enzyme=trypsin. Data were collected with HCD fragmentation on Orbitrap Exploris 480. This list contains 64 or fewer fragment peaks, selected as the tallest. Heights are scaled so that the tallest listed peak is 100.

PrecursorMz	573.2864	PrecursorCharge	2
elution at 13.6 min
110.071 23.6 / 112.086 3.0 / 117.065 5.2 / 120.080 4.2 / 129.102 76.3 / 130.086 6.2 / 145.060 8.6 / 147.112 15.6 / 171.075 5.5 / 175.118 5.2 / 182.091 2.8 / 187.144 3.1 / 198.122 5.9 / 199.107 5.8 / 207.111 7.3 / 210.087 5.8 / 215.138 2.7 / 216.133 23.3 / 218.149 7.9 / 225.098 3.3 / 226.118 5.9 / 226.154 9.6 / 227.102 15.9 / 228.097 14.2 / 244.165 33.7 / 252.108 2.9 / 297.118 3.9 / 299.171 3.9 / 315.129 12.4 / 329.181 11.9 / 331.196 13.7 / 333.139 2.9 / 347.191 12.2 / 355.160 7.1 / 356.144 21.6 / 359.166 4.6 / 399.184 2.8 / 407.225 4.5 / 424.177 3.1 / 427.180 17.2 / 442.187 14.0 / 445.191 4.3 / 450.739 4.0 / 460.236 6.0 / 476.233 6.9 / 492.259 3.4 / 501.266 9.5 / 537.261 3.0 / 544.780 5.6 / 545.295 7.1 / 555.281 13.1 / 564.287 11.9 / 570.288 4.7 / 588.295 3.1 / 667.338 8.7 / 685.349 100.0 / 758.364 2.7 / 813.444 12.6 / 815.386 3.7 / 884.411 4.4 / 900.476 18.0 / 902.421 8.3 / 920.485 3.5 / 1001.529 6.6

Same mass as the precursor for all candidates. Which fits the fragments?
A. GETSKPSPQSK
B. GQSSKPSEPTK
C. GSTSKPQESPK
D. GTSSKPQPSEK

Selected: C, GSTSKPQESPK. Matching the b and y ions to the spectrum gives 2 for A, 2 for B, 17 for C and 10 for D.

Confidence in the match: fairly confident, 90%
Peak annotations: y1 at 147.112 | y2 at 244.165 | y3 at 331.196 | y4 at 460.236 | y5 at 588.295 | y6 at 685.349 | y7 at 813.444 | y7^2 at 407.225 | y8 at 900.476 | y8^2 at 450.739 | y9 at 1001.529 | y9^2 at 501.266 | y10^2 at 544.780 | b2 at 145.060 | b4 at 333.139 | b8 at 815.386 | b9 at 902.421 | y1-H2O at 129.102 | y1-NH3 at 130.086 | y2-H2O at 226.154 | y5-H2O at 570.288 | y6-H2O at 667.338 | y9-H2O^2 at 492.259 | b3-H2O at 228.097 | b4-H2O at 315.129 | b9-H2O at 884.411 | a2 at 117.065 | parent-H2O^2 at 564.287 | PQ-CO internal at 198.122 | SK internal at 216.133 | PQ internal at 226.118 | PQE internal at 355.160